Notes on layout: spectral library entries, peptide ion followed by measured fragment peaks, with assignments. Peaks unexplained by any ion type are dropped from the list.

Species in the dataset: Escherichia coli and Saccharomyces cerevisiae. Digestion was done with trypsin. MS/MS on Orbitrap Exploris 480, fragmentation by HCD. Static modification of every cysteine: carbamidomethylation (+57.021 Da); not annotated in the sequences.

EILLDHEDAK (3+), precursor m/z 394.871
129.102 ; intensité 67 y1-H2O
130.086 ; intensité 26 y1-NH3
147.113 ; intensité 48 y1
199.180 ; intensité 58 int(IL-CO)
201.124 ; intensité 10 y2-NH3
215.139 ; intensité 47 a2
218.150 ; intensité 100 y2
225.125 ; intensité 10 b2-H2O
227.175 ; intensité 11 int(IL)
253.092 ; intensité 32 int(DH)
300.141 ; intensité 29 y5++
357.658 ; intensité 35 y6++
382.135 ; intensité 28 int(DHE)
414.198 ; intensité 58 y7++
462.218 ; intensité 22 y4
470.739 ; intensité 22 y8++
497.161 ; intensité 39 int(DHED)
599.278 ; intensité 33 y5
714.307 ; intensité 59 y6
827.391 ; intensité 22 y7
Match confidence: 99%